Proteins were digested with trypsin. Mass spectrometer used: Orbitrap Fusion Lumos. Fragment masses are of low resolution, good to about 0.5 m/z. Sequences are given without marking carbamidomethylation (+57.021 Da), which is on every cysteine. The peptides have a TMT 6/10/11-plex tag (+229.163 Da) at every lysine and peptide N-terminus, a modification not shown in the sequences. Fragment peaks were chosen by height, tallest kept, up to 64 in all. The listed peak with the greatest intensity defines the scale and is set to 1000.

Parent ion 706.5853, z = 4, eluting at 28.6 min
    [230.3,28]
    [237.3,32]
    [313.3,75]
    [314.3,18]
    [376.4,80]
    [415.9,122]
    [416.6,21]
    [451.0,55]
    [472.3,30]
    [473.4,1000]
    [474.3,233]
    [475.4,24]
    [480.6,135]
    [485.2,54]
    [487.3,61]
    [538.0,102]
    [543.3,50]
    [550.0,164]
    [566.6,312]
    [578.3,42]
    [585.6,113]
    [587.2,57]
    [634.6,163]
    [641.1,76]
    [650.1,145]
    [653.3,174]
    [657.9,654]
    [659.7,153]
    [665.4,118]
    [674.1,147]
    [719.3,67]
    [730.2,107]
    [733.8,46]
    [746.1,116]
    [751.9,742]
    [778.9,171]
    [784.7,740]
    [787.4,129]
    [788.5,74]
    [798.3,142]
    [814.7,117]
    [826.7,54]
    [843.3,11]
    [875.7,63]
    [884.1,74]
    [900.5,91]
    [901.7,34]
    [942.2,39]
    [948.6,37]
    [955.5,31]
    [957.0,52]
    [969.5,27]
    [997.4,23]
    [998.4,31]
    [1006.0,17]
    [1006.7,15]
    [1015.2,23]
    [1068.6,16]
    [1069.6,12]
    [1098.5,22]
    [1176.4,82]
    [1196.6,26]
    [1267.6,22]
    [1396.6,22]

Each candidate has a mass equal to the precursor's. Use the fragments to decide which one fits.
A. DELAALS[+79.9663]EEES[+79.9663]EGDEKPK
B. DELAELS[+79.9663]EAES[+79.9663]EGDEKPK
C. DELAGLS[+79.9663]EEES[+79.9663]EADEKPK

B, peptide DELAELS[+79.9663]EAES[+79.9663]EGDEKPK.

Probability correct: 99%
Fragment matches:
* 237.3 = y2++
* 376.4 = y1
* 415.9 = y3++
* 473.4 = y2
* 480.6 = y4++
* 538.0 = y5++
* 550.0 = b8-H3PO4++
* 566.6 = y6++
* 585.6 = b9-H3PO4++
* 587.2 = b3
* 634.6 = b9++
* 650.1 = b10-H3PO4++
* 665.4 = y8-H3PO4++
* 730.2 = y9-H3PO4++
* 778.9 = y9++
* 787.4 = b5
* 788.5 = b5 isotope
* 798.3 = b12-H3PO4++
* 814.7 = y10++
* 884.1 = b14-H3PO4++
* 900.5 = b6
* 901.7 = b6 isotope
* 948.6 = b15-H3PO4++
* 969.5 = b7-H3PO4
* 997.4 = b15++
* 1098.5 = b8-H3PO4
* 1176.4 = b16++
* 1196.6 = b8
* 1267.6 = b9
* 1396.6 = b10